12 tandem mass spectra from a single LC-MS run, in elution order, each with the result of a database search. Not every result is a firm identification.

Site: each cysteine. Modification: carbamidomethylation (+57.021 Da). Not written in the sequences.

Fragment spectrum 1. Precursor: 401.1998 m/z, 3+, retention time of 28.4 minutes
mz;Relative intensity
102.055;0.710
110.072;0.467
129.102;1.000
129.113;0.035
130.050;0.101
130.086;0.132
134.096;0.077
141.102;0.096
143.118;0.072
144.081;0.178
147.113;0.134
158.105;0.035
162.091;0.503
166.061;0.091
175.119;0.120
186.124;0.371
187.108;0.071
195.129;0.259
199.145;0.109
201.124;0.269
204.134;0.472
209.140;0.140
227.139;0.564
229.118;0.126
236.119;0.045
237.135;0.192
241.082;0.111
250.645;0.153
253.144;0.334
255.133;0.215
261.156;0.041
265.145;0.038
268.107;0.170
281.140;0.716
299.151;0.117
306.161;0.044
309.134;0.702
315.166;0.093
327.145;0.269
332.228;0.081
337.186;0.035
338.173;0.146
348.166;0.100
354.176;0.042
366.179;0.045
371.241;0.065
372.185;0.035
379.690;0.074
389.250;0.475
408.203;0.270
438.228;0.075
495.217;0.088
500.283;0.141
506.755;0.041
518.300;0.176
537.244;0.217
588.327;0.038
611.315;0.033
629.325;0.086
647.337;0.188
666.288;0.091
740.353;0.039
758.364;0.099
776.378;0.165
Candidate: (ac)-FHVEEEGKGK
Estimated probability: 90%
Next best: none in contention
Formula: C53H80N14O18
Calculated monoisotopic mass: 1200.5775 Da
Protein's organism: Homo sapiens
Neutral mass: 1200.578 Da
Residues whose order the peaks leave open: none
Interpreted peaks: 102.055 = Imm-E | 110.072 = Imm-H | 129.102 = y1-H2O | 130.086 = y1-NH3 | 147.113 = y1 | 158.105 = y3-NH3++ | 162.091 = a1 | 186.124 = y2-H2O | 187.108 = y2-NH3 | 195.129 = y4++ | 201.124 = VE-CO internal | 204.134 = y2 | 209.140 = HV-CO internal | 229.118 = VE internal | 237.135 = HV internal | 250.645 = y5-H2O++ | 299.151 = a2 | 309.134 = b2-H2O | 315.166 = y6-H2O++ | 327.145 = b2 | 332.228 = y3 | 338.173 = y9+++ | 348.166 = HVE-H2O internal | 366.179 = HVE internal | 371.241 = y4-H2O | 372.185 = EGKG internal | 379.690 = y7-H2O++ | 389.250 = y4 | 408.203 = b3-H2O | 438.228 = y8++ | 495.217 = HVEE internal | 500.283 = y5-H2O | 506.755 = y9++ | 537.244 = b4-H2O | 629.325 = y6-H2O | 647.337 = y6 | 666.288 = b5-H2O | 758.364 = y7-H2O | 776.378 = y7

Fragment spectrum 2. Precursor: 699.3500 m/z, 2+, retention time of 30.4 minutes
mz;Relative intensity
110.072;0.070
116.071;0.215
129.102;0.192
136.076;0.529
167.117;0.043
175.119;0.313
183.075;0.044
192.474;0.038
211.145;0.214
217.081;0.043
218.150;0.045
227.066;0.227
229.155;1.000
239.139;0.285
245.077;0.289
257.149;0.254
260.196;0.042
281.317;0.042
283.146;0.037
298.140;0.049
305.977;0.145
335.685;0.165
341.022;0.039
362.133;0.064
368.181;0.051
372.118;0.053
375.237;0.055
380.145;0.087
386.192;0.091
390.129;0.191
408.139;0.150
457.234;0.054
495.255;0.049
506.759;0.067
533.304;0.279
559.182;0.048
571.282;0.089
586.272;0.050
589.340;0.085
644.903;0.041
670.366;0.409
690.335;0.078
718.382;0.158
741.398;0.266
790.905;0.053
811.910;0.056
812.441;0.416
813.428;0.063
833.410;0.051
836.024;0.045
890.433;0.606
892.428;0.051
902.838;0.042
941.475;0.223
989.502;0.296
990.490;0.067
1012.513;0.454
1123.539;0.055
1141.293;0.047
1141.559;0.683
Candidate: (ac)-TIEAEAAHGTVTR
Estimated probability: 60%
Next best: another sequence or form (confidence 40%)
Neutral mass: 1396.685 Da
Interpreted peaks: 110.072 = Imm-H | 116.071 = a1 | 175.119 = y1 | 229.155 = a2 | 239.139 = b2-H2O | 257.149 = b2 | 335.685 = y6++ | 368.181 = b3-H2O | 375.237 = y3 | 386.192 = b3 | 457.234 = b4 | 506.759 = y10++ | 533.304 = y5 | 571.282 = y11++ | 586.272 = b5 | 670.366 = y6 | 741.398 = y7 | 812.441 = y8 | 941.475 = y9 | 1012.513 = y10 | 1123.539 = y11-H2O | 1141.559 = y11

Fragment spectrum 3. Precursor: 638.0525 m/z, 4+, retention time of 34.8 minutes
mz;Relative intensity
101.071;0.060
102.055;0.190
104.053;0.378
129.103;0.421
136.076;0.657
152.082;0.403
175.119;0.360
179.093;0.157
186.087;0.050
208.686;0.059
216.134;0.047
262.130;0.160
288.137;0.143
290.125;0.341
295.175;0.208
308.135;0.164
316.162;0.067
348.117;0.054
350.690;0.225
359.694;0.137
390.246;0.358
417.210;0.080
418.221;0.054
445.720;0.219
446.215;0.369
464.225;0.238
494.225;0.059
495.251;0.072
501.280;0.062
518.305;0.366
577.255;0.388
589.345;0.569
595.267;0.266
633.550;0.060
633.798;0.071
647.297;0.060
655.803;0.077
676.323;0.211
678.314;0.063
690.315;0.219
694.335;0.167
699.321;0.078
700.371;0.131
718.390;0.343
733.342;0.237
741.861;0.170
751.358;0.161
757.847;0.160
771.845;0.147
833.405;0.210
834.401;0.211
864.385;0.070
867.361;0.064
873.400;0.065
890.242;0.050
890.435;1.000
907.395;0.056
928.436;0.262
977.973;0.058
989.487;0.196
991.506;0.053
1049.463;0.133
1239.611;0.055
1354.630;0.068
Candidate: (ac)-HQGVMVGMGQKDSYVGDEAQSKR
Estimated probability: 90%
Next best: none in contention
Formula: C105H169N33O37S2
Calculated monoisotopic mass: 2548.1799 Da
Neutral mass: 2548.181 Da
Residues whose order the peaks leave open: H1-Q2, G3-V4, G9-Q10, S21-K22
Interpreted peaks: 101.071 = Imm-Q | 102.055 = Imm-E | 104.053 = Imm-M | 136.076 = Imm-Y | 152.082 = a1 | 175.119 = y1 | 186.087 = QG internal | 216.134 = SK internal | 288.137 = GVM internal | 290.125 = b2-H2O | 295.175 = y5++ | 308.135 = b2 | 350.690 = y6-H2O++ | 359.694 = y6++ | 390.246 = y3 | 417.210 = y7++ | 445.720 = y8++ | 446.215 = b4-H2O | 464.225 = b4 | 494.225 = KDSY internal | 495.251 = y9++ | 501.280 = y4-NH3 | 518.305 = y4 | 577.255 = b5-H2O | 589.345 = y5 | 595.267 = b5 | 633.550 = precursor-H2O++++ | 633.798 = precursor-NH3++++ | 647.297 = b12-NH3++ | 655.803 = b12++ | 676.323 = b6-H2O | 690.315 = b13-H2O++ | 694.335 = b6 | 699.321 = b13++ | 700.371 = y6-H2O | 718.390 = y6 | 733.342 = b7-H2O | 741.861 = y13++ | 751.358 = b7 | 771.845 = b14-H2O++ | 833.405 = y7 | 834.401 = y15++ | 864.385 = b8-H2O | 873.400 = y8-NH3 | 890.435 = y8 | 907.395 = b17-H2O++ | 928.436 = y17++ | 977.973 = y18++ | 1049.463 = b10-H2O | 1239.611 = y11 | 1354.630 = y12

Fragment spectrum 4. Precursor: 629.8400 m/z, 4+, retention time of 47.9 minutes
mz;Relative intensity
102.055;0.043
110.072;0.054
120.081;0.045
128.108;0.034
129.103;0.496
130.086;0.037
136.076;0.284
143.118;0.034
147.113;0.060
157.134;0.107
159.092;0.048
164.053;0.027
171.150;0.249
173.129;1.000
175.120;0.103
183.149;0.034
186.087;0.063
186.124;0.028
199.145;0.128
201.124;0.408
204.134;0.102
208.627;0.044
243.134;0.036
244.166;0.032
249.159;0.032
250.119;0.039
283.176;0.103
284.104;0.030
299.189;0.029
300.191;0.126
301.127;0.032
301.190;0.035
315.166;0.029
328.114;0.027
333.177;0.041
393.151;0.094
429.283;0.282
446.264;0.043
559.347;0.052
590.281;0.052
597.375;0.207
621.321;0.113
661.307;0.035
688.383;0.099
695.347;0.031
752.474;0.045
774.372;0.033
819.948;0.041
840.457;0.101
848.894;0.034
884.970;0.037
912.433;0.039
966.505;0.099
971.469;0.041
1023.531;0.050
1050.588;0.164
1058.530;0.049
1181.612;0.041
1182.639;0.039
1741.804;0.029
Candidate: SIVVANYEESIKMPINEPAPGKK at M+2
Estimated probability: 85%
Next best: another sequence or form (confidence 15%)
Formula: C112H184N28O35S
Calculated monoisotopic mass: 2513.3200 Da
Protein's organism: Homo sapiens
Neutral mass: 2515.331 Da (M+2 peak)
Residues whose order the peaks leave open: S1-I2, V4-E8, E9-M13, P14-I15, N16-E17, P18-A19, P20-K22
Interpreted peaks: 102.055 = Imm-E | 129.103 = y1-H2O | 130.086 = y1-NH3 | 136.076 = Imm-Y | 147.113 = y1 | 171.150 = VV-CO internal | 173.129 = a2 | 186.087 = AN internal | 186.124 = GK internal | 199.145 = VV internal | 201.124 = b2 | 283.176 = PGK internal | 299.189 = y6++ | 300.191 = b3 | 429.283 = y4 | 597.375 = y6 | 819.948 = y15++ | 840.457 = y8 | 1050.588 = y10

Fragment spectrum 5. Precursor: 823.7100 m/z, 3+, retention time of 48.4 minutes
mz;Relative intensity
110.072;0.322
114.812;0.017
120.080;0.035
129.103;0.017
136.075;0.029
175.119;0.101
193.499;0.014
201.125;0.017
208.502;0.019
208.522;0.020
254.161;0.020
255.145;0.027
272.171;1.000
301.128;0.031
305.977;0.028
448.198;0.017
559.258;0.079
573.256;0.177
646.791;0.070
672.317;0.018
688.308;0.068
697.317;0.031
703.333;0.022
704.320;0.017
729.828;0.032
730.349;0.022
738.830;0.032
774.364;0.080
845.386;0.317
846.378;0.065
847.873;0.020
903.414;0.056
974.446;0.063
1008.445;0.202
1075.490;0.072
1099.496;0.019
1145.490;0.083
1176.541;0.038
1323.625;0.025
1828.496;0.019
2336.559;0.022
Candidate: DLDRVMDYHFTTAEASTQDPR at M+1
Estimated probability: 99%
Next best: none in contention
Formula: C104H158N30O38S
Calculated monoisotopic mass: 2467.1074 Da
Protein's organism: Homo sapiens
Neutral mass: 2468.108 Da (M+1 peak)
Residues whose order the peaks leave open: D1-M6, S16-D19
Interpreted peaks: 110.072 = Imm-H | 120.080 = Imm-F | 136.075 = Imm-Y | 175.119 = y1 | 201.125 = a2 | 254.161 = y2-H2O | 255.145 = y2-NH3 | 272.171 = y2 | 301.128 = YH internal | 448.198 = YHF internal | 573.256 = b9++ | 646.791 = b10++ | 688.308 = b11-H2O++ | 697.317 = b11++ | 703.333 = y6 | 730.349 = b6 | 738.830 = b12-H2O++ | 774.364 = y7 | 845.386 = b7 | 847.873 = b14++ | 903.414 = y8 | 974.446 = y9 | 1008.445 = b8 | 1075.490 = y10 | 1145.490 = b9 | 1176.541 = y11 | 1323.625 = y12

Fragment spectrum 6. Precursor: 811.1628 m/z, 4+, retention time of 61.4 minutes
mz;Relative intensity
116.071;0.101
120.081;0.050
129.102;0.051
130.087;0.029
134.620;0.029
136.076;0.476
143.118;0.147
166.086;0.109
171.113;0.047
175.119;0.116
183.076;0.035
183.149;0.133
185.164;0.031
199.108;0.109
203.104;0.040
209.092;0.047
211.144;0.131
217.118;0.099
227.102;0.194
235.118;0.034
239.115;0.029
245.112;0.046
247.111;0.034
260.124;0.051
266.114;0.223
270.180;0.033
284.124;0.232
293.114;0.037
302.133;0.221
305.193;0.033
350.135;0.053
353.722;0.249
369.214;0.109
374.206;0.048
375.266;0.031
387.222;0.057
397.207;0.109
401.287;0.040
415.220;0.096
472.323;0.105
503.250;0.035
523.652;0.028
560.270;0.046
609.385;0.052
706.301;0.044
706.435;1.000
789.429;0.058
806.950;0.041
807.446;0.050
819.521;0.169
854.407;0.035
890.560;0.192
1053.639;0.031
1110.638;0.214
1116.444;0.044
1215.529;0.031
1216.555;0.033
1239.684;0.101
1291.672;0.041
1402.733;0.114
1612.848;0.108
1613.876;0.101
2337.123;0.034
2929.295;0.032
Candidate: (ac)-TTGIVM(ox)DSGDGVTHTVPIYEGYALPHAILR
Estimated probability: 85%
Next best: another sequence or form (confidence 15%)
Formula: C144H225N37O46S
Calculated monoisotopic mass: 3240.6125 Da
Neutral mass: 3240.622 Da
Residues whose order the peaks leave open: T1-T2, V5-V16, P17-I18
Interpreted peaks: 116.071 = a1 | 136.076 = Imm-Y | 143.118 = GI-CO internal | 171.113 = GI internal | 175.119 = y1 | 183.149 = PI-CO internal | 211.144 = PI internal | 217.118 = a2 | 227.102 = b2-H2O | 235.118 = PH internal | 239.115 = TH internal | 245.112 = b2 | 247.111 = VM(ox) internal | 270.180 = GIV internal | 284.124 = b3-H2O | 293.114 = YE internal | 302.133 = b3 | 305.193 = y5++ | 350.135 = YEG internal | 353.722 = y6++ | 374.206 = PIY internal | 387.222 = a4 | 397.207 = b4-H2O | 401.287 = y3 | 415.220 = b4 | 472.323 = y4 | 503.250 = PIYE internal | 560.270 = PIYEG internal | 609.385 = y5 | 706.301 = b14-H2O++ | 706.435 = y6 | 806.950 = y14++ | 807.446 = y14++ isotope | 819.521 = y7 | 890.560 = y8 | 1053.639 = y9 | 1110.638 = y10 | 1239.684 = y11 | 1402.733 = y12

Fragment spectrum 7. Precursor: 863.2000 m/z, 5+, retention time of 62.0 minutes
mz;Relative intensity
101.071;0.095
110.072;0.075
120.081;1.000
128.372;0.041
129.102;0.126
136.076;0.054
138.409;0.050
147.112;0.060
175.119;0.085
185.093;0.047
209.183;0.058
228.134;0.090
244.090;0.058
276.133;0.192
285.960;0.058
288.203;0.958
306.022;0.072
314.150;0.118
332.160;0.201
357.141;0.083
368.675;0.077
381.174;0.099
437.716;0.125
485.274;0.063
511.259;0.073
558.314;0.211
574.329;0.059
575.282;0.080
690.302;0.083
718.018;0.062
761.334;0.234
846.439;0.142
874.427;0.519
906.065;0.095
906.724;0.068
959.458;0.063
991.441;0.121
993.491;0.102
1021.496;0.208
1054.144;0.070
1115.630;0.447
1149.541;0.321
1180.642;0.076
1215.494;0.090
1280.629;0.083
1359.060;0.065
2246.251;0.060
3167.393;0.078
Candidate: FRCPEALFQPSFLGMESCGIHETTFNSIM(ox)KCDVDIR at M+3
Estimated probability: 60%
Next best: FRCPEALFQPSFLGMESCGIHETTFN(deam)SIM(ox)KCDVDIR at M+2 (confidence 15%); FRCPEALFQPCFLGM(ox)ESCGIHETTFNSIMKSDVDIR at M+3 (confidence 5%); FRCPEALFQPSFLGM(ox)ESCGIHETTFNSIMKCDVDIR at M+3 (confidence 5%)
Neutral mass: 4310.964 Da (M+3 peak)
Interpreted peaks under the best match: 101.071 = Imm-Q | 110.072 = Imm-H | 120.081 = Imm-F | 175.119 = y1 | 185.093 = PS internal | 276.133 = FQ internal | 288.203 = y2 | 314.150 = PSF-H2O internal | 332.160 = PSF internal | 381.174 = b6++ | 437.716 = b7++ | 485.274 = y4-NH3 | 511.259 = b8++ | 575.282 = b9++ | 690.302 = b5 | 718.018 = y18+++ | 761.334 = b6 | 874.427 = b7 | 906.065 = y23+++ | 959.458 = y16-CH4SO++ | 991.441 = y16++ | 993.491 = a8 | 1021.496 = b8 | 1054.144 = y27+++ | 1149.541 = b9

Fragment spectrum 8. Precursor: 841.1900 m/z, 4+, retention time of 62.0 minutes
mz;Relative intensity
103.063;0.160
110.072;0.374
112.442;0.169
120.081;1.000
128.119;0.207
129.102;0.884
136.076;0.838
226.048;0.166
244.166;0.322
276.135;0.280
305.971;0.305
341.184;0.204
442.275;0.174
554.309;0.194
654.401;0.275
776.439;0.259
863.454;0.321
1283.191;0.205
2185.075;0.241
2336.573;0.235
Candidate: ARLEALKTPGTWNHITDQIGM(ox)FSFTGLNPK at M+2
Estimated probability: 45%
Next best: ARLEALKTPGTW(ox)NHITDQIGMFSFTGLNPK at M+2 (confidence 5%); another sequence or form (confidence 50%)
Neutral mass: 3360.731 Da (M+2 peak)
Interpreted peaks under the best match: 110.072 = Imm-H | 120.081 = Imm-F | 129.102 = y1-H2O | 244.166 = y2 | 341.184 = y3-NH3 | 442.275 = b8++ | 654.401 = b6 | 776.439 = y7 | 863.454 = y8

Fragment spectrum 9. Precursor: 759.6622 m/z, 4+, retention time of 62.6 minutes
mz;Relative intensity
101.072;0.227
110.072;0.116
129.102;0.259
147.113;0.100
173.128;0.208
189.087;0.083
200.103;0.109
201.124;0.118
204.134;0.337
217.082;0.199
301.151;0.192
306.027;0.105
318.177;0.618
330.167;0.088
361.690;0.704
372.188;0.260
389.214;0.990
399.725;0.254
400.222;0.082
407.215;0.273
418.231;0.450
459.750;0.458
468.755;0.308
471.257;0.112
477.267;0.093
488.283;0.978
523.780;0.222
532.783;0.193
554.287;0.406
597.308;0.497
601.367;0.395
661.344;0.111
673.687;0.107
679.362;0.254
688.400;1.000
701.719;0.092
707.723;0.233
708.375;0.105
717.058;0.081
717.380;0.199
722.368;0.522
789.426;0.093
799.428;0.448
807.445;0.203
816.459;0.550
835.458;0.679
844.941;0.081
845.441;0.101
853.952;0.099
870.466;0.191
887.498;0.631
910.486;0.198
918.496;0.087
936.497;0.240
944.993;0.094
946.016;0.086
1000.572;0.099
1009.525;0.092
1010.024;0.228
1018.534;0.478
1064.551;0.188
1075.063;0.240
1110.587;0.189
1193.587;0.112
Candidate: none found
Neutral mass: 3034.620 Da

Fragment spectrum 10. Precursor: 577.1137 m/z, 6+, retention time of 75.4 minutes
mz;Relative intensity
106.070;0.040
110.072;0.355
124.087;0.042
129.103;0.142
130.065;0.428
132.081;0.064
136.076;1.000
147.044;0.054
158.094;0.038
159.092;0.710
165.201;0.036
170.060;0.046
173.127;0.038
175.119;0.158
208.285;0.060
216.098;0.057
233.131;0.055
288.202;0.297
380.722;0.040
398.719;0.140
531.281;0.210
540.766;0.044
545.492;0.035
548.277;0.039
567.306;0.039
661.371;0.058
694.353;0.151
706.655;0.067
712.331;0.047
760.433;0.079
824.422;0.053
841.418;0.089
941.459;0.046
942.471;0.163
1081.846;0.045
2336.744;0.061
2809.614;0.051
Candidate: YPIEHGIITNWDDMEKIWHHTFYNELR
Estimated probability: 60%
Next best: another sequence or form (confidence 40%)
Neutral mass: 3456.639 Da
Interpreted peaks: 110.072 = Imm-H | 136.076 = Imm-Y | 158.094 = y1-NH3 | 159.092 = Imm-W | 175.119 = y1 | 216.098 = TN internal | 233.131 = a2 | 288.202 = y2 | 531.281 = y4 | 694.353 = y5 | 841.418 = y6 | 942.471 = y7

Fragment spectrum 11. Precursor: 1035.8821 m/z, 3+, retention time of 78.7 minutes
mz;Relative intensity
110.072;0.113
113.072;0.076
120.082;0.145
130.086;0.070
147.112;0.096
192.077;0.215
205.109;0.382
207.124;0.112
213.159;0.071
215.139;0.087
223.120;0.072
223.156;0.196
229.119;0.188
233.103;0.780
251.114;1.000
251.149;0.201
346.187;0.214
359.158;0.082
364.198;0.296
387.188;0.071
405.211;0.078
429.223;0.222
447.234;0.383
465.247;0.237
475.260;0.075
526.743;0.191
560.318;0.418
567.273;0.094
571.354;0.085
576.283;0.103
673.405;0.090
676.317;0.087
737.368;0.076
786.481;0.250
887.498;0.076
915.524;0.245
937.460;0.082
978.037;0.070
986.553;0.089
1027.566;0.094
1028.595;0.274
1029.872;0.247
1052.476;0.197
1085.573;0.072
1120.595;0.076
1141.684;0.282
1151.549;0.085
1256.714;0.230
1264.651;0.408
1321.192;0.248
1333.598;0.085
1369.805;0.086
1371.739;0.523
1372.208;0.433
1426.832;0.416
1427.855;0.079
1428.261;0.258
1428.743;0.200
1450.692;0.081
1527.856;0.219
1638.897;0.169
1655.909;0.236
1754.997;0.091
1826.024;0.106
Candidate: (ac)-AHITLGCAADVEAVQTGLDLLEILRQEK
Estimated probability: 85%
Next best: another sequence or form (confidence 15%)
Formula: C134H225N37O45S
Calculated monoisotopic mass: 3104.6176 Da
Protein's organism: Homo sapiens
Neutral mass: 3104.624 Da
Residues whose order the peaks leave open: A1-H2, G6-A8, R25-E27
Interpreted peaks: 110.072 = Imm-H | 130.086 = y1-NH3 | 147.112 = y1 | 215.139 = IT internal | 223.120 = a2 | 223.156 = HI-CO internal | 229.119 = VE internal | 233.103 = b2-H2O | 251.114 = b2 | 251.149 = HI internal | 346.187 = b3-H2O | 364.198 = b3 | 387.188 = y3-NH3 | 447.234 = b4-H2O | 465.247 = b4 | 526.743 = b10++ | 560.318 = y4 | 567.273 = b11-H2O++ | 571.354 = y9++ | 576.283 = b11++ | 673.405 = y5 | 676.317 = b13++ | 786.481 = y6 | 915.524 = y7 | 937.460 = b9 | 978.037 = y17++ | 1027.566 = y18++ | 1028.595 = y8 | 1029.872 = precursor-H2O+++ | 1052.476 = b10 | 1120.595 = y20++ | 1141.684 = y9 | 1151.549 = b11 | 1256.714 = y10 | 1264.651 = y23++ | 1321.192 = y24++ | 1333.598 = b13-H2O | 1369.805 = y11 | 1371.739 = y25++ | 1426.832 = y12 | 1428.261 = y26++ | 1450.692 = b14 | 1527.856 = y13 | 1638.897 = y14-NH3 | 1655.909 = y14 | 1754.997 = y15 | 1826.024 = y16

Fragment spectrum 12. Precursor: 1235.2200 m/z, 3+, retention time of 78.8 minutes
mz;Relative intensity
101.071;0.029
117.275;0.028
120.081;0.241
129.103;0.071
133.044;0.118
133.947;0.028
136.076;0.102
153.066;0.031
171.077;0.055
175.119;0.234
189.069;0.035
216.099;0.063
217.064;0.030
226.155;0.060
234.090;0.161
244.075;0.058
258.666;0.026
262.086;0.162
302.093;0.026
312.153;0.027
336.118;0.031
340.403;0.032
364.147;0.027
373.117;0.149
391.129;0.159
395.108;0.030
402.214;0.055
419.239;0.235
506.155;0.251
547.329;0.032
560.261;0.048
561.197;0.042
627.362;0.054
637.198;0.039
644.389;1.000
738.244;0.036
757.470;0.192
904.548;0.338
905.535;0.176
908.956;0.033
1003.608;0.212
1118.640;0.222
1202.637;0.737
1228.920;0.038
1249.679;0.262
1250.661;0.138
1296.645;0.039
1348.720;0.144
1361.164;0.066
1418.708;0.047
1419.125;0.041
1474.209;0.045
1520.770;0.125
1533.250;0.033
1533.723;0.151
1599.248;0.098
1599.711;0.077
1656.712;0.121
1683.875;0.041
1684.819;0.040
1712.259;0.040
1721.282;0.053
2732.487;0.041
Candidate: CTEDMTEDELREFFSQ(deam)YGDVMDVFIPKPFR at M+1
Estimated probability: 90%
Next best: none in contention
Formula: C164H240N38O54S3
Calculated monoisotopic mass: 3701.6364 Da
Protein's organism: Homo sapiens
Neutral mass: 3702.638 Da (M+1 peak)
Residues whose order the peaks leave open: C1-T2, L10-Q16, G18-D19, P28-F29
Interpreted peaks: 120.081 = Imm-F | 133.044 = a1 | 136.076 = Imm-Y | 175.119 = y1 | 226.155 = PK internal | 234.090 = a2 | 244.075 = b2-H2O | 262.086 = b2 | 336.118 = YGD internal | 364.147 = FSQ(deam) internal | 373.117 = b3-H2O | 391.129 = b3 | 402.214 = y3-NH3 | 419.239 = y3 | 506.155 = b4 | 547.329 = y4 | 627.362 = y5-NH3 | 637.198 = b5 | 644.389 = y5 | 738.244 = b6 | 757.470 = y6 | 904.548 = y7 | 1003.608 = y8 | 1118.640 = y9 | 1249.679 = y10 | 1296.645 = y21++ | 1348.720 = y11 | 1361.164 = y22++ | 1418.708 = y23++ | 1474.209 = y24-H2O++ | 1520.770 = y13 | 1533.723 = y25++ | 1599.248 = y26++ | 1683.875 = y14 | 1712.259 = y28-H2O++ | 1721.282 = y28++

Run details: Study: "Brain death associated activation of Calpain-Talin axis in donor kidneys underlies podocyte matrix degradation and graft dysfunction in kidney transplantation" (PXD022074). Sample from Homo sapiens. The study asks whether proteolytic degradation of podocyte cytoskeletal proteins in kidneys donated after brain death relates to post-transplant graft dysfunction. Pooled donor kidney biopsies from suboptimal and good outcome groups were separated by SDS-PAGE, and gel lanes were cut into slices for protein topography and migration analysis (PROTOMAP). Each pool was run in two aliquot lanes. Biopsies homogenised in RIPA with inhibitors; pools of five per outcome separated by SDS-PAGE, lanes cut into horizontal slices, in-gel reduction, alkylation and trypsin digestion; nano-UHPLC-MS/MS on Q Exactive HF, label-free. Conditions of this sample: run type: fraction series; material: kidney cortex biopsy, pooled; fraction: gel slice 15. Enzyme used for proteolysis: trypsin. Which instrument? Q Exactive HF.